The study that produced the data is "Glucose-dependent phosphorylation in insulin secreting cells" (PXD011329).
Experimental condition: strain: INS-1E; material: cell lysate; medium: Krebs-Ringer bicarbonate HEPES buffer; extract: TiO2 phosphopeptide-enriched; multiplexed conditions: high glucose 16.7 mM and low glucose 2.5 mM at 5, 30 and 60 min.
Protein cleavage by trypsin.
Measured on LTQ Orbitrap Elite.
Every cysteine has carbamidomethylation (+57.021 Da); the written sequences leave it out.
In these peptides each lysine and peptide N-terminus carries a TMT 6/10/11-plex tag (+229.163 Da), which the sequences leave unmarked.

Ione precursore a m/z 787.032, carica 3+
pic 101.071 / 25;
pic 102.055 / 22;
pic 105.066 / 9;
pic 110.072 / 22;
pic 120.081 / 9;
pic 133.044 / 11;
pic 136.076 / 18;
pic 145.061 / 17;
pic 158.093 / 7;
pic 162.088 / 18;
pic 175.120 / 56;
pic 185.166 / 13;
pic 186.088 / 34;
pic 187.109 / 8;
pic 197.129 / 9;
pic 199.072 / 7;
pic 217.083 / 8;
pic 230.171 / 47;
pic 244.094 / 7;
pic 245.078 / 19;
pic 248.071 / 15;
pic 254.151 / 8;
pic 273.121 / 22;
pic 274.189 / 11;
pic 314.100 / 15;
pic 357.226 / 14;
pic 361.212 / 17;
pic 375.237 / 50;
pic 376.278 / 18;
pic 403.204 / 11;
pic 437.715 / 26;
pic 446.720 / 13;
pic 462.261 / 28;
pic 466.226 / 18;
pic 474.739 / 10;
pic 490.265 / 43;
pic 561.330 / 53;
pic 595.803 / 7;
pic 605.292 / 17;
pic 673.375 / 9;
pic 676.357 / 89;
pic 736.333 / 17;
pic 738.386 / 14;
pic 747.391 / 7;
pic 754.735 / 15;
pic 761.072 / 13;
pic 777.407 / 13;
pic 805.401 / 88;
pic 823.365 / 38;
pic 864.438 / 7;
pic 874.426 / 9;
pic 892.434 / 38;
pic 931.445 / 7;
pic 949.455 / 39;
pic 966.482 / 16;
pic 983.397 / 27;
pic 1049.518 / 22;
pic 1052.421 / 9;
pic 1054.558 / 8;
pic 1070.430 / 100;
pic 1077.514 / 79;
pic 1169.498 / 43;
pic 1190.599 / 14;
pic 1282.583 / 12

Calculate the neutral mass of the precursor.
M = (m/z − 1.00728) × 3 = 2358.074 Da.

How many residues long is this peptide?
Its length is 19 residues.

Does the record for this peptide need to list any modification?
No, there is none to report.

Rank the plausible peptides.
MTVDESGQLVSCSMDDTVR
Assignment confidence: confident
Alternative assignments: none found

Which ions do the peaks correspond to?
imm. Q 101.071, imm. E 102.055, imm. C(cam) 133.044, internal-SG 145.061, y1-NH3 158.093, y1 175.120, internal-GQ 186.088, internal-VS 187.109, internal-ES-H2O 199.072, internal-ES 217.083, intact tag 230.171, internal-DE 245.078, internal-SC 248.071, internal-SGQ 273.121, y2 274.189, y3-H2O 357.226, b1 361.212, y3 375.237, b2 462.261, y4 490.265, b3 561.330, y5 605.292, b4 676.357, y6 736.333, a5 777.407, b5 805.401, y7 823.365, a6 864.438, b6-H2O 874.426, b6 892.434, b7-H2O 931.445, b7 949.455, y8 983.397, a8 1049.518, y9-H2O 1052.421, y9 1070.430, b8 1077.514, y10 1169.498, b9 1190.599, y11 1282.583

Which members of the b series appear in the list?
b1, b2, b3, b4, b5, b6, b7, b8 and b9.

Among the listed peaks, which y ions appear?
y1, y2, y3, y4, y5, y6, y7, y8, y9, y10 and y11.

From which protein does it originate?
WD repeat-containing protein 1 (Wdr1, Q5RKI0), residues 371 to 389.

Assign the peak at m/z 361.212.
The ion b1 gives the peak at m/z 361.212; it corresponds to the first residue (M), charge 1+.